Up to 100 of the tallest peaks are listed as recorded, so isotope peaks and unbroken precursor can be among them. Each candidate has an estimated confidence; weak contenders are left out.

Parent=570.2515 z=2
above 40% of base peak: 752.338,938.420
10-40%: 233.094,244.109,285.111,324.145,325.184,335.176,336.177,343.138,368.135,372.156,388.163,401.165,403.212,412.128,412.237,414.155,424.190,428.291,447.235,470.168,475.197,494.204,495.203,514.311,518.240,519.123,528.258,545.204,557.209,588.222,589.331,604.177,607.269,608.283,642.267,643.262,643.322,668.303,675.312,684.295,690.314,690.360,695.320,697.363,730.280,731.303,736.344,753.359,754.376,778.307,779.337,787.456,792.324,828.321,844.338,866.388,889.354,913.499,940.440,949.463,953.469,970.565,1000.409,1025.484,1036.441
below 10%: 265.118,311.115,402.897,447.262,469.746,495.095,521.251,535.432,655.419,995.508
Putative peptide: NSWGSSWGMK, 99%
Mods: none
Formula: C50H70N14O15S
Theoretical neutral mass: 1138.4866 Da
Mass error: +1.6 ppm
Observed mass: 1138.488 Da
Order not fixed by the main ion series: N1-S2, G8-K10
Fragment assignments: 335.176 [y(3)], 388.163 [b(3)], 521.251 [y(4)], 608.283 [y(5)], 695.320 [y(6)], 752.338 [y(7)], 844.338 [b(8)-H2O], 938.420 [y(8)]

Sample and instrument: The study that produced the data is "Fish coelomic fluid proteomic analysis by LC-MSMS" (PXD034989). The digest was prepared with trypsin. Instrument of acquisition: timsTOF Pro.